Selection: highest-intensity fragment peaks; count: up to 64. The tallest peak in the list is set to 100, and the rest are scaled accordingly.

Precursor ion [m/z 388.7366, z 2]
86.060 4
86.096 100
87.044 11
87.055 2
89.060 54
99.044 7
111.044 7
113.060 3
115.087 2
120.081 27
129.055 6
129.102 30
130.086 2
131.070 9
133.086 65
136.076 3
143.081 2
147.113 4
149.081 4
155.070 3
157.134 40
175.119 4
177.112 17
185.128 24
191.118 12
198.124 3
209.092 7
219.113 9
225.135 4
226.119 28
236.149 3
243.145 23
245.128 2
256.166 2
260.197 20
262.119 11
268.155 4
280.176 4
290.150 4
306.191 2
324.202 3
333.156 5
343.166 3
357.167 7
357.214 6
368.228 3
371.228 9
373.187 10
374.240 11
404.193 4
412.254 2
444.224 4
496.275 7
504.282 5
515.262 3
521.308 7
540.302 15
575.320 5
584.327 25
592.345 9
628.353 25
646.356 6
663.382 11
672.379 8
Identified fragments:
260.20  y2
374.24  y3
521.31  y4
592.35  y5
663.38  y6
185.13  b2
256.17  b3
357.21  y3-NH3
504.28  y4-NH3
575.32  y5-NH3
646.36  y6-NH3
157.13  a2
290.15  internal AAF
333.16  internal AFN
404.19  internal AAFN
86.10  imm. L/I
87.06  imm. N
120.08  imm. F
Candidate sequences:
1. IAAFNKI: 98%
Modified residues: none | Chemical formula: C37H61N9O9 | Monoisotopic mass: 775.4592 Da | Error: -0.7 ppm | Share of listed intensity explained: 38% | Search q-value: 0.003 | Neutral mass: 775.459 Da | Specificity: one end was not made by the enzyme | Residues the ladder does not order: K6-I7

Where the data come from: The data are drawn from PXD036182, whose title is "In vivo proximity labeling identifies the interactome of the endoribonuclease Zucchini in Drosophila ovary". Organism of origin: Drosophila melanogaster. The peptides result from digestion with trypsin. For these measurements the instrument was Orbitrap Eclipse and fragmentation was done by HCD.